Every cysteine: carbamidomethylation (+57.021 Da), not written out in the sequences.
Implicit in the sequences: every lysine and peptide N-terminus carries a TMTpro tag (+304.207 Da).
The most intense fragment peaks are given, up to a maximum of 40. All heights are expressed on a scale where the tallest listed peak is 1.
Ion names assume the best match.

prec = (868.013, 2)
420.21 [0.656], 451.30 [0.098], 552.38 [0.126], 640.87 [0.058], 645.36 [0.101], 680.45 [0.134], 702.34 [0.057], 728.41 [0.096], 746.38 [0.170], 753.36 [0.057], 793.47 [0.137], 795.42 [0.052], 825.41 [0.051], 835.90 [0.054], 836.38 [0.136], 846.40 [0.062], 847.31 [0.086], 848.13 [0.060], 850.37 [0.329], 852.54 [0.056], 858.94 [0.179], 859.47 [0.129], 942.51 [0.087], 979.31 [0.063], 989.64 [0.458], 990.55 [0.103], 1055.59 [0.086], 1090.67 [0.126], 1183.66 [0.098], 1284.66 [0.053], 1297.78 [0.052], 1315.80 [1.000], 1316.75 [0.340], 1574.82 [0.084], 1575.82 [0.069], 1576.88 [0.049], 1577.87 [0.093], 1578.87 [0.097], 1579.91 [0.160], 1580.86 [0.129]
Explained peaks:
mz,ion
420.21,b1
451.30,y1
552.38,y2
645.36,b3
680.45,y3
728.41,b4-H2O
746.38,b4
793.47,y4
825.41,b5-H2O
858.94,parent-H2O 2+
942.51,b6
989.64,y6
990.55,y6 iso1
1055.59,b7
1090.67,y7
1183.66,b8
1284.66,b9
1297.78,y9-H2O
1315.80,y9
1316.75,y9 iso1
Top hit: DPQTPVLQTK
Estimated probability: 99%
Mods: only the fixed ones
Matched intensity: 69%
Backbone bonds with an ion: 7 of 9
Protein's organism: Homo sapiens
Measured neutral mass: 1734.011 Da
Residues whose order the peaks leave open: P2-Q3, P5-V6

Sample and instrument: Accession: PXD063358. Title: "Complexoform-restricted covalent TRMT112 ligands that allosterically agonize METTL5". Sample from Homo sapiens. Ramos cells treated with competitors (50 µM, 3 h) then alkyne probes (10 µM, 1 h); lysate click-conjugated to biotin-azide, streptavidin-enriched, on-bead trypsin digest, TMT labelled, fractionated; C18 nanoLC, Orbitrap MS3-based TMT quantification. The protease here was trypsin. The data were collected using CID fragmentation. The fragment scans are low resolution (about ±0.5 m/z).